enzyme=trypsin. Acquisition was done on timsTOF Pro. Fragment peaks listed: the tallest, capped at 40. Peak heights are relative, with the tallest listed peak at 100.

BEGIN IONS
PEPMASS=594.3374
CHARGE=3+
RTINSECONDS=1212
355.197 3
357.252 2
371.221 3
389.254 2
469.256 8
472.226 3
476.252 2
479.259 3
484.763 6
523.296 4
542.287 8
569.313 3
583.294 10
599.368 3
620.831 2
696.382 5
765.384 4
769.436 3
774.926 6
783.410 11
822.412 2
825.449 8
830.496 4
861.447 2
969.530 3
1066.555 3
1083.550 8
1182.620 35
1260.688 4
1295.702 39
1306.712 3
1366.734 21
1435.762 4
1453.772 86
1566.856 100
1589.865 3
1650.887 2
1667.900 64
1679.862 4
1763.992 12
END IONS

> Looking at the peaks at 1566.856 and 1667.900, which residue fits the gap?
The difference is 101.044, which corresponds to threonine (T), residue mass 101.048.

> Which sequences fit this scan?
1) LTLSALVDGKSINAGGHK (prob. 99%)

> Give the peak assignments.
469.256 is y5; 476.252 is y10-NH3^2+; 484.763 is y10^2+; 583.294 is y6; 599.368 is b6; 696.382 is y7; 774.926 is y16-H2O^2+; 783.410 is y8; 825.449 is y17-H2O^2+; 1083.550 is y11; 1182.620 is y12; 1295.702 is y13; 1366.734 is y14; 1435.762 is y15-H2O; 1453.772 is y15; 1566.856 is y16; 1650.887 is y17-NH3; 1667.900 is y17

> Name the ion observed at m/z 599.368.
What appears at m/z 599.368 is b6, namely the first 6 residues (LTLSAL), charge 1+.

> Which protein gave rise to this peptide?
Non-selective voltage-gated ion channel VDAC2 (VDAC2, P45880, Homo sapiens), residues 268 to 285.

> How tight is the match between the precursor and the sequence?
m/z (calc) = 594.3354; error = +3.4 ppm.

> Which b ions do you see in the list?
b6.